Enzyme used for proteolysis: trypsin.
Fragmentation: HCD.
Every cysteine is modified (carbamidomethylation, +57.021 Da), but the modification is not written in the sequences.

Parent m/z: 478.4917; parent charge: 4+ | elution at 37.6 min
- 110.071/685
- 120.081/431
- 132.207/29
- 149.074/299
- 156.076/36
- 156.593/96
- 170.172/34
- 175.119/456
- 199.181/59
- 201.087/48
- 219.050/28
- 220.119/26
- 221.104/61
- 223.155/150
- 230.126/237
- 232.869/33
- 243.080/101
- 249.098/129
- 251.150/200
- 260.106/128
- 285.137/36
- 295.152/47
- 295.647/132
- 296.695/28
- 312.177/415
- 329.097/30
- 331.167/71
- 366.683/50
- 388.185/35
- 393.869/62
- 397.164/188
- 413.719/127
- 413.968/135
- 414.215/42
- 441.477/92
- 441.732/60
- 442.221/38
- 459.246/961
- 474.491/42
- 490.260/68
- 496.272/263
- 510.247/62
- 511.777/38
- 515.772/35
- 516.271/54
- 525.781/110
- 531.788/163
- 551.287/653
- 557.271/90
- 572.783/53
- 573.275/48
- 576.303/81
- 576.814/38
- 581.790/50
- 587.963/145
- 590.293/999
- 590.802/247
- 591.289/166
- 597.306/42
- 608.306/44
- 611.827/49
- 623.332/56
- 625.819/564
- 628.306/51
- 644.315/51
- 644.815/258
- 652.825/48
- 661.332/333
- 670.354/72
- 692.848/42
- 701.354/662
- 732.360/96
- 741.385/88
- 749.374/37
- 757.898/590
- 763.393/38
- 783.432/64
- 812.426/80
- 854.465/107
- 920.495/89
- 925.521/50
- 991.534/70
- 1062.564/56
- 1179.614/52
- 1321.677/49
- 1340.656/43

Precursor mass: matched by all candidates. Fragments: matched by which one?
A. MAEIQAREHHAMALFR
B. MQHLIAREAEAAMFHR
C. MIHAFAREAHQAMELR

Result: B, MQHLIAREAEAAMFHR.

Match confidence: almost certain, 99%
Identified fragments: 110.071 (H immonium) | 120.081 (F immonium) | 156.593 (y2 2+) | 175.119 (y1) | 201.087 (int. EA) | 223.155 (int. HL-CO) | 230.126 (y3 2+) | 243.080 (b2-NH3) | 251.150 (int. HL) | 260.106 (b2) | 285.137 (int. FH) | 295.152 (y2-NH3) | 295.647 (y4 2+) | 312.177 (y2) | 331.167 (y5 2+) | 366.683 (y6 2+) | 393.869 (b10 3+) | 397.164 (b3) | 413.719 (y14 4+) | 413.968 (y14 4+ iso1) | 414.215 (y14 4+ iso2) | 442.221 (y3-NH3) | 459.246 (y3) | 490.260 (b8 2+) | 510.247 (b4) | 525.781 (b9 2+) | 551.287 (y14 3+) | 581.790 (b10-NH3 2+) | 590.293 (y4) | 623.332 (b5) | 625.819 (b11 2+) | 644.815 (y11 2+) | 652.825 (b12-NH3 2+) | 692.848 (y12-NH3 2+) | 701.354 (y12 2+) | 732.360 (y6) | 757.898 (y13 2+) | 1321.677 (b12)